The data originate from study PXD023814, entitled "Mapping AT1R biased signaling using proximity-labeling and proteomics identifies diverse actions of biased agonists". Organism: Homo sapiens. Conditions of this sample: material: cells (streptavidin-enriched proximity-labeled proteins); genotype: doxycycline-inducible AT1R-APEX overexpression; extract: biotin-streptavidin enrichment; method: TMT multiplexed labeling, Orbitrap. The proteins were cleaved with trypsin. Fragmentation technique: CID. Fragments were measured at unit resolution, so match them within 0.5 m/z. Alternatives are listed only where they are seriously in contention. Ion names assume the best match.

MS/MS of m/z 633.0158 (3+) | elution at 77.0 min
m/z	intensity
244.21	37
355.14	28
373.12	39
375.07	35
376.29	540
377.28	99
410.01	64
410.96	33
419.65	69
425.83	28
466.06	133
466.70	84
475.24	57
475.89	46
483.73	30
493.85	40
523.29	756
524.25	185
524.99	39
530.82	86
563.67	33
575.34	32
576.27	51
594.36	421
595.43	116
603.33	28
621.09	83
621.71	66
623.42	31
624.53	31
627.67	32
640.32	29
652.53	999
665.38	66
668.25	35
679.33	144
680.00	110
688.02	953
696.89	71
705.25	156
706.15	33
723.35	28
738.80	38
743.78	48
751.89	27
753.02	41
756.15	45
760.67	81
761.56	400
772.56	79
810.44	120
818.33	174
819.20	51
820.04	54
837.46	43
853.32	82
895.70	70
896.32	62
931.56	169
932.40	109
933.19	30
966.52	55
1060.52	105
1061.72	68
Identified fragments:
376.29	y_1
377.28	y_1+i
466.06	b_6^2
475.24	b_2
483.73	y_6^2
523.29	y_2
524.25	y_2+i
530.82	b_7^2
594.36	y_3
595.43	y_3+i
652.53	b_9^2
679.33	b_10-H2O^2 or b_10-NH3^2
688.02	b_10^2
705.25	b_4
706.15	b_4+i
723.35	y_4
761.56	b_11^2
818.33	b_5
819.20	b_5+i
837.46	y_5
931.56	b_6
932.40	b_6+i
966.52	y_6
1060.52	b_7
Rank 1: [+229.1629]-NMMVLIENEAFK[+229.1629]
Assignment confidence: confident, 99%
Lower-ranked matches: none
Modified residues: a TMT 6/10/11-plex tag on the N-terminus and a TMT 6/10/11-plex tag on K12 | Molecular formula: C79[13C]8H143N17[15N]2O23S2 | Monoisotopic mass: 1896.0255 Da | Precursor mass error: +0.1 ppm | Share of listed intensity explained: 74% | Bonds covered: 9 of 11 | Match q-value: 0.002 | Species: Homo sapiens | Order taken from the database: N1-M2, M3-V4